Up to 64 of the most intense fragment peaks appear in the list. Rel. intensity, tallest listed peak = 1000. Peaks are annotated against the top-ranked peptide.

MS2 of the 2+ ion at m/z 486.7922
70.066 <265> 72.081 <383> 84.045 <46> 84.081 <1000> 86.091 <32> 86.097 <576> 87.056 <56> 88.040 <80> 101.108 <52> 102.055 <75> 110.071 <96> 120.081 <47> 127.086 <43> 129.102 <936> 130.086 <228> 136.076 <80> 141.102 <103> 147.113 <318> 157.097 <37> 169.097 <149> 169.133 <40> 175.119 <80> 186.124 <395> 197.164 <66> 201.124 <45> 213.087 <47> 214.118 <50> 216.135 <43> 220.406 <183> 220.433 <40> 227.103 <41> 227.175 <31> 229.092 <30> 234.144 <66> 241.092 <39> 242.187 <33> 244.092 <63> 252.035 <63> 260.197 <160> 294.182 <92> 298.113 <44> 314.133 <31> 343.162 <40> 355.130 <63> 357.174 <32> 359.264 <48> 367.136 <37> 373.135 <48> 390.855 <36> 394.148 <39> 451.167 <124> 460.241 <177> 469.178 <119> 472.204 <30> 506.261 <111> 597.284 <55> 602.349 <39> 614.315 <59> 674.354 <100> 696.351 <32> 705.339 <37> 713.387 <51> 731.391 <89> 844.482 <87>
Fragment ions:
147.113: y1
260.197: y2
359.264: y3
602.349: y5
731.391: y6
844.482: y7
242.187: b2
614.315: b5
713.387: b6
129.102: y1-H2O
130.086: y1-NH3
597.284: b5-NH3
696.351: b6-NH3
101.108: a1
343.162: NEV internal
357.174: LEN internal
373.135: ENE internal
472.204: ENEV internal
72.081: immonium V
84.045: immonium E-H2O
84.081: immonium K-NH3
86.097: immonium L/I
87.056: immonium N
102.055: immonium E
Match: KLENEVLK
Confidence: 99%
Calculated mass: 971.5651 Da; Mass error: +4.8 ppm; Backbone bonds with an ion: 6 of 7; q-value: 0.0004; Species: Plasmodium falciparum; Measured neutral mass: 971.570 Da; Residues the ladder does not order: N4-E5

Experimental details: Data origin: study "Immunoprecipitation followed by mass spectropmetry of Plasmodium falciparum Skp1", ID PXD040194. Species of origin: Plasmodium falciparum 3D7. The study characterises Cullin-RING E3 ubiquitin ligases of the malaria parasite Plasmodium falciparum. Cleavage enzyme: trypsin. Peptides were fragmented with HCD and the spectra were recorded on Q Exactive HF.